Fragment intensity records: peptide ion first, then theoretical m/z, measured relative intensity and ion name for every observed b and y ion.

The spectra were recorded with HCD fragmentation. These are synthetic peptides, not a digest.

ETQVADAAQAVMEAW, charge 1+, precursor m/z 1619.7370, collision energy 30
276.134; 14% y2 / 359.156; 79% b3 / 458.225; 61% b4 / 529.262; 51% b5 / 644.289; 33% b6 /
715.326; 100% b7 / 786.363; 99% b8 / 914.421; 46% b9 / 985.458; 93% b10 / 1084.527; 30% b11

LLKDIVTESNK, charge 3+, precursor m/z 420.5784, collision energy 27
147.113; 5% y1 / 227.175; 6% b2 / 261.156; 8% y2 / 289.643; 11% y5 2+ / 292.194; 1% b5 2+ /
339.177; 1% y6 2+ / 341.729; 1% b6 2+ / 348.188; 31% y3 / 355.270; 1% b3 / 392.252; 2% b7 2+ /
470.297; 18% b4 / 477.230; 22% y4 / 517.280; 12% y9 2+ / 557.311; 2% b10 2+ / 573.822; 8% y10 2+ /
578.278; 100% y5 / 583.381; 54% b5 / 677.346; 6% y6 / 682.450; 8% b6 / 790.430; 2% y7 /
905.457; 7% y8

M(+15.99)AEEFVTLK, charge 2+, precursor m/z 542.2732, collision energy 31
147.113; 50% y1 / 219.080; 67% b2 / 260.197; 35% y2 / 304.194; 2% y5 2+ / 348.122; 29% b3 /
361.245; 69% y3 / 460.313; 35% y4 / 477.165; 6% b4 / 607.381; 46% y5 / 624.233; 5% b5 /
723.302; 4% b6 / 736.424; 69% y6 / 824.349; 2% b7 / 865.467; 100% y7 / 936.504; 47% y8

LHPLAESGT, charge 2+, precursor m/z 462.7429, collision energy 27
120.066; 4% y1 / 177.087; 2% y2 / 251.150; 100% b2 / 264.119; 1% y3 / 266.666; 1% b5 2+ /
348.203; 1% b3 / 374.703; 1% b7 2+ / 403.214; 1% b8 2+ / 461.287; 2% b4 / 532.324; 3% b5 /
661.367; 7% b6 / 674.336; 1% y7 / 748.399; 3% b7 / 805.420; 2% b8

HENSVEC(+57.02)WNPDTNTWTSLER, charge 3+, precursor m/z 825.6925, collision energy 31
175.119; 34% y1 / 267.109; 37% b2 / 304.162; 11% y2 / 381.152; 8% b3 / 417.246; 7% y3 /
468.184; 10% b4 / 504.278; 22% y4 / 567.252; 28% b5 / 605.325; 60% y5 / 660.315; 48% y11 2+ /
696.295; 75% b6 / 791.405; 68% y6 / 856.325; 76% b7 / 892.452; 31% y7 / 1006.495; 29% y8 /
1042.405; 27% b8 / 1107.543; 56% y9 / 1156.448; 53% b9 / 1222.570; 11% y10 / 1319.623; 100% y11

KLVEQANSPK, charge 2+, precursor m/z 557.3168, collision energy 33
147.113; 10% y1 / 242.186; 16% b2 / 244.166; 44% y2 / 331.198; 16% y3 / 341.255; 11% b3 /
445.241; 7% y4 / 470.297; 4% b4 / 516.278; 13% y5 / 644.336; 17% y6 / 669.393; 4% b6 /
773.379; 51% y7 / 783.436; 6% b7 / 870.468; 20% b8 / 872.447; 100% y8 / 967.521; 4% b9 /
985.531; 57% y9

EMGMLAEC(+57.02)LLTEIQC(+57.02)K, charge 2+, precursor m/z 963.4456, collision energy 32
147.113; 10% y1 / 307.143; 62% y2 / 318.112; 100% b3 / 435.202; 58% y3 / 548.286; 57% y4 /
677.329; 25% y5 / 778.376; 93% y6 / 891.460; 20% y7 / 1004.544; 25% y8 / 1164.575; 63% y9 /
1293.618; 59% y10 / 1364.655; 92% y11 / 1477.739; 28% y12

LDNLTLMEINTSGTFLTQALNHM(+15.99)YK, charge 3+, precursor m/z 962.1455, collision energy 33
147.113; 6% y1 / 229.118; 33% b2 / 310.176; 14% y2 / 343.161; 100% b3 / 457.212; 18% y3 /
557.293; 23% b5 / 594.270; 19% y4 / 708.313; 22% y5 / 770.385; 9% y13 2+ / 821.397; 22% y6 /
864.425; 11% y15 2+ / 892.435; 27% y7 / 921.446; 22% y16 2+ / 977.988; 20% y17 2+ / 1042.510; 11% y18 2+ /
1108.030; 24% y19 2+ / 1121.541; 25% y9 / 1164.572; 10% y20 2+ / 1215.096; 11% y21 2+ / 1234.625; 21% y10 /
1381.693; 18% y11 / 1539.762; 16% y13 / 1626.794; 12% y14

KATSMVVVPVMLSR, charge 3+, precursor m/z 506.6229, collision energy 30
175.119; 7% y1 / 262.151; 2% y2 / 301.187; 1% b3 / 303.176; 1% y5 2+ / 309.668; 2% b6 2+ /
351.702; 43% y6 2+ / 359.202; 2% b7 2+ / 375.235; 6% y3 / 388.219; 1% b4 / 401.236; 3% y7 2+ /
408.736; 1% b8 2+ / 457.262; 1% b9 2+ / 506.276; 59% y4 / 506.797; 5% b10 2+ / 519.260; 9% b5 /
605.344; 16% y5 / 618.328; 36% b6 / 672.375; 1% b13 2+ / 702.397; 100% y6 / 717.396; 53% b7 /
801.465; 6% y7 / 816.465; 15% b8 / 900.534; 2% y8

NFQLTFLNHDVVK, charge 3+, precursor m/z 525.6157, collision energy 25
147.113; 13% y1 / 246.181; 7% y2 / 262.119; 26% b2 / 299.171; 2% y5 2+ / 345.250; 6% y3 /
356.193; 4% y6 2+ / 390.177; 14% b3 / 412.735; 5% y7 2+ / 460.277; 5% y4 / 486.269; 19% y8 2+ /
503.261; 2% b4 / 536.793; 43% y9 2+ / 593.335; 100% y10 2+ / 597.336; 5% y5 / 657.364; 95% y11 2+ /
711.378; 14% y6 / 730.898; 22% y12 2+ / 824.462; 12% y7 / 971.531; 10% y8 / 1072.579; 17% y9

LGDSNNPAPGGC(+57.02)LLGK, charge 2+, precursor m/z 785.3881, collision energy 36
147.113; 3% y1 / 171.113; 3% b2 / 204.134; 17% y2 / 286.140; 6% b3 / 317.218; 9% y3 /
373.172; 3% b4 / 401.218; 6% y8 2+ / 430.302; 6% y4 / 436.737; 1% y9 2+ / 487.215; 7% b5 /
590.333; 4% y5 / 599.306; 4% y12 2+ / 601.258; 5% b6 / 647.354; 5% y6 / 698.310; 1% b7 /
704.376; 7% y7 / 769.348; 3% b8 / 801.429; 100% y8 / 872.466; 12% y9 / 969.519; 41% y10 /
1083.562; 3% y11 / 1140.474; 1% b12 / 1197.604; 1% y12

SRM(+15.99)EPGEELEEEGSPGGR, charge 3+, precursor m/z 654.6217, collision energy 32
175.119; 4% y1 / 193.611; 14% y4 2+ / 232.140; 2% y2 / 237.127; 1% y5 2+ / 244.140; 3% b2 /
260.613; 1% b4 2+ / 289.162; 9% y3 / 309.139; 1% b5 2+ / 330.159; 1% y7 2+ / 337.650; 2% b6 2+ /
386.215; 67% y4 / 391.176; 3% b3 / 394.680; 1% y8 2+ / 402.171; 14% b7 2+ / 466.693; 32% b8 2+ /
473.247; 19% y5 / 515.744; 1% y10 2+ / 520.218; 27% b4 / 523.235; 21% b9 2+ / 530.268; 100% y6 /
587.756; 13% b10 2+ / 617.271; 3% b5 / 652.277; 5% b11 2+ / 659.311; 58% y7 / 674.293; 8% b6 /
716.798; 1% b12 2+ / 721.823; 2% y14 2+ / 745.309; 1% b13 2+ / 786.345; 1% y15 2+ / 788.353; 64% y8 /
803.335; 23% b7 / 917.396; 39% y9 / 932.378; 64% b8 / 1030.480; 6% y10 / 1045.462; 19% b9 /
1159.523; 2% y11 / 1174.505; 11% b10 / 1303.547; 4% b11 / 1345.587; 1% y13 / 1432.590; 1% b12 /
1576.643; 1% b14

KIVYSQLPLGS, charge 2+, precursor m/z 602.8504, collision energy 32
106.050; 15% y1 / 163.071; 21% y2 / 242.186; 3% b2 / 276.155; 8% y3 / 296.179; 1% b5 2+ /
341.255; 12% b3 / 360.208; 4% b6 2+ / 373.208; 87% y4 / 416.750; 5% b7 2+ / 465.276; 7% b8 2+ /
486.292; 11% y5 / 504.318; 9% b4 / 521.818; 1% b9 2+ / 550.329; 1% b10 2+ / 614.351; 1% y6 /
719.409; 45% b6 / 832.493; 100% b7 / 864.446; 1% y8 / 929.545; 4% b8 / 1042.630; 11% b9 /
1099.651; 1% b10